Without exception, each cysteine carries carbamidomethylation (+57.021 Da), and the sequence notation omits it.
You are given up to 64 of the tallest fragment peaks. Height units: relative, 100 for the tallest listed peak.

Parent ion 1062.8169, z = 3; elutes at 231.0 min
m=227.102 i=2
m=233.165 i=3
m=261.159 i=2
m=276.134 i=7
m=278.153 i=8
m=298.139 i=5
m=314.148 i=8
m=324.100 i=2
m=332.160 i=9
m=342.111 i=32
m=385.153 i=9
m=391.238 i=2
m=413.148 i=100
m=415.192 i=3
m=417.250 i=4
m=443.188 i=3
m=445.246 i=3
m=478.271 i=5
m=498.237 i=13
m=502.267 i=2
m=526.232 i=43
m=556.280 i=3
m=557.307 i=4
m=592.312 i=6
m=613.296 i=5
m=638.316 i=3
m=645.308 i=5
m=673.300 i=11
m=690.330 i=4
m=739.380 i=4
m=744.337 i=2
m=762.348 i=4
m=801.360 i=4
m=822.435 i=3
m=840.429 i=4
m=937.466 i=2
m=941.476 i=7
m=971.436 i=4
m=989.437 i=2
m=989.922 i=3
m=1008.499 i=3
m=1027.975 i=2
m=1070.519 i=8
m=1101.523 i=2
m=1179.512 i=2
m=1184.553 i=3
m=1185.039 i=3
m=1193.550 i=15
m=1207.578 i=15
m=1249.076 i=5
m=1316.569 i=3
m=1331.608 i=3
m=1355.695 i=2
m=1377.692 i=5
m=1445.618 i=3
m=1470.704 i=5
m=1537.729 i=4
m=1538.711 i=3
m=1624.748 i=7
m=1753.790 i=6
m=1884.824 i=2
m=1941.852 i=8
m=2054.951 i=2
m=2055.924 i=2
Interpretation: (ac)-PEALFQPCFLGMESCGIHETTFNSIMK
ID confidence: 0.99
Close rivals: none
Modified residues: acetylation on the N-terminus
Elemental formula: C140H212N34O43S4
Calculated mass: 3185.4330 Da
Precursor mass error: -1.3 ppm
Matched intensity: 22%
Matched peaks:
- y2, 278.153
- y3, 391.238
- y4, 478.271
- y5, 592.312
- y6, 739.380
- y7, 840.429
- y8, 941.476
- y17^2, 971.436
- y18^2, 1027.975
- y9, 1070.519
- y10, 1207.578
- y12, 1377.692
- y13, 1537.729
- y14, 1624.748
- y15, 1753.790
- y16, 1884.824
- y17, 1941.852
- y18, 2054.951

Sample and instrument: The sample was sourced from Homo sapiens. Experimental condition: material: colon mucosa biopsy; clinical group: rheumatoid arthritis, gastrointestinal healthy; method: label-free LC-MS/MS, Q Exactive Plus, positive DDA. Ions fragmented via HCD.